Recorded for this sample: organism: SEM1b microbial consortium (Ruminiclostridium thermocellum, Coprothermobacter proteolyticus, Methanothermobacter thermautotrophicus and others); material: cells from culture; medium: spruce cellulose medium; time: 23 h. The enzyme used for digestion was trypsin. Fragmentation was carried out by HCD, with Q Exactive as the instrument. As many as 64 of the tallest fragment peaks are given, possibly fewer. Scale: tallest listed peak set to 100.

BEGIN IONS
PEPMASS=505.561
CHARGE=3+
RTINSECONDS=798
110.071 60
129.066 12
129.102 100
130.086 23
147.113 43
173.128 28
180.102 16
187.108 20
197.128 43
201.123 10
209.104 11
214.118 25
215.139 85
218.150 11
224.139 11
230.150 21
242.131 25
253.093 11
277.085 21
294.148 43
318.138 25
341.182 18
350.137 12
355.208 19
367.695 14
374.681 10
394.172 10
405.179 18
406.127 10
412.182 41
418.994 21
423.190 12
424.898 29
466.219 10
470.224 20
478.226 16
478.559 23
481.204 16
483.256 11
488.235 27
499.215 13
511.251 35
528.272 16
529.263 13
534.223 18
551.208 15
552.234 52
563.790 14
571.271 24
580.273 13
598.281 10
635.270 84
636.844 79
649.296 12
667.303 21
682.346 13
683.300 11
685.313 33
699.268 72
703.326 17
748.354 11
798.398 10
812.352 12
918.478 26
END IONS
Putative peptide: EGKDVSSLM(ox)EEM(ox)K
Conf.: very high
Alternative assignments: nothing close
Chemical formula: C60H103N15O26S2
Monoisotopic mass: 1513.6640 Da
Explained intensity: 46%
Cleavages seen: 7 of 12
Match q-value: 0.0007
Protein match: Serine--tRNA ligase (serS, A3DI04)
Measured neutral mass: 1513.661 Da
Marked peaks: 129.102 is y1-H2O, 130.086 is y1-NH3, 147.113 is y1, 230.150 is y2-CH4SO, 294.148 is y2, 318.138 is y5-CH4SO^2+, 350.137 is y5^2+, 405.179 is y3-H2O, 406.127 is int. M(ox)EE, 412.182 is b4-H2O, 423.190 is y3, 488.235 is y4-CH4SO, 511.251 is b5-H2O, 529.263 is b5, 534.223 is y4-H2O, 552.234 is y4, 598.281 is b6-H2O, 635.270 is y5-CH4SO, 685.313 is b7-H2O, 699.268 is y5, 703.326 is b7, 748.354 is y6-CH4SO, 798.398 is b8-H2O, 812.352 is y6